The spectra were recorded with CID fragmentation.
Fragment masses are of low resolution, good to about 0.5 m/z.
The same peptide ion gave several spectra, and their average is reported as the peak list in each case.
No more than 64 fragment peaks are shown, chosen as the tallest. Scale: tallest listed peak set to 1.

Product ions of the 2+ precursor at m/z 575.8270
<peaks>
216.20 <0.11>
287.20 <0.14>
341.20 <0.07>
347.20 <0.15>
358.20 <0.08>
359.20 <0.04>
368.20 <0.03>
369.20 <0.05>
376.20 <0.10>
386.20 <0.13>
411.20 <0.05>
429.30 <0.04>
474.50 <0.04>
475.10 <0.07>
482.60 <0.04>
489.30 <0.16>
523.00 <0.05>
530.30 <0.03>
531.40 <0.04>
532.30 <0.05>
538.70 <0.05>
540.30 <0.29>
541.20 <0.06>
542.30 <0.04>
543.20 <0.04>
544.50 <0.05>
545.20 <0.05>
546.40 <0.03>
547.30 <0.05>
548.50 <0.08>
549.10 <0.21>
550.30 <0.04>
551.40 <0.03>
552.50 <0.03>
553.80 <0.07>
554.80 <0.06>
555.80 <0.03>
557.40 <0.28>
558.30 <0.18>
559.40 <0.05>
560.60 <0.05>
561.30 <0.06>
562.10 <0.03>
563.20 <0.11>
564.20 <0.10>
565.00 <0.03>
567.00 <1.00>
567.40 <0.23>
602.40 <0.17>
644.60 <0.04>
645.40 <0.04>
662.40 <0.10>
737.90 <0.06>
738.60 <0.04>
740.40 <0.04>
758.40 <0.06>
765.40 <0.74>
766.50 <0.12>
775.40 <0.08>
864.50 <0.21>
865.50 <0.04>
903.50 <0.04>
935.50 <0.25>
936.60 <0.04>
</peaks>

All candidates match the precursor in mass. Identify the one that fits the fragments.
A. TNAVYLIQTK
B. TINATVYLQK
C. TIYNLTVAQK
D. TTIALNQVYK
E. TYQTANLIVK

TNAVYLIQTK, candidate A. Matches among the b and y ions: 13 for A, 3 for B, 2 for C, 1 for D and 3 for E.

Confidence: 0.99
Labelled peaks:
  376.20 y3
  489.30 y4
  602.40 y5
  765.40 y6
  864.50 y7
  935.50 y8
  216.20 b2
  287.20 b3
  386.20 b4
  662.40 b6
  775.40 b7
  903.50 b8
  368.20 b4-H2O
  369.20 b4-NH3
  532.30 b5-NH3
  645.40 b6-NH3
  758.40 b7-NH3
  358.20 a4 or y3-H2O
  567.00 precursor-H2O++
  766.50 y6 isotope
  865.50 y7 isotope
  936.60 y8 isotope